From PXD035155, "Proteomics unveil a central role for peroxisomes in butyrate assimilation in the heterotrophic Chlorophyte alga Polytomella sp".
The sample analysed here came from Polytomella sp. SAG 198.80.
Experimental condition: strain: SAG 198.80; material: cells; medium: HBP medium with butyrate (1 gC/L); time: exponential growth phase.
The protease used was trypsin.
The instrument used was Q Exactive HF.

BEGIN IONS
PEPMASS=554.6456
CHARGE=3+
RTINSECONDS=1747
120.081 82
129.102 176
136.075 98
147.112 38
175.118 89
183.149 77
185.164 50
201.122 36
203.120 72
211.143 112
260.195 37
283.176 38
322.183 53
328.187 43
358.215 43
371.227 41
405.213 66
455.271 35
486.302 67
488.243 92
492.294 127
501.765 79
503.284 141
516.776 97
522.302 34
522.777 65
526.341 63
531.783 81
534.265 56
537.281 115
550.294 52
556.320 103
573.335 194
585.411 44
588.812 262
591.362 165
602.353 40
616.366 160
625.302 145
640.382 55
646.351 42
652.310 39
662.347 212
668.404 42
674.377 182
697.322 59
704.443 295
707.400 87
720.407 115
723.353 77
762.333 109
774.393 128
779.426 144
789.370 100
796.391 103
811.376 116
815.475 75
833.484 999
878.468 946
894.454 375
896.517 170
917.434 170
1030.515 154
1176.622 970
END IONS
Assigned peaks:
147.112 y1 +K
260.195 y2 +L
503.284 y4 +DQ
616.366 y5 +L
779.426 y6 +Y
894.454 y7 +D
1176.622 y10 +PGK
588.812 y10++
662.347 y11++ +F
486.302 b4
640.382 b6 +PG
129.102 y1-H2O
371.227 y3-NH3
531.783 y9-NH3++
283.176 b5-H2O++
120.081 Imm-F
136.075 Imm-Y
Suggested sequence: KPLFPGKDYLDQLK
Confidence: confident
Formula: C79H124N18O21
Explained intensity: 33%
Protein: Mitogen-activated protein kinase (PPAR00522_LOCUS22806, A0A7S0YYC0)
Stretches of unproven order: K1-L3, P5-G6, D11-Q12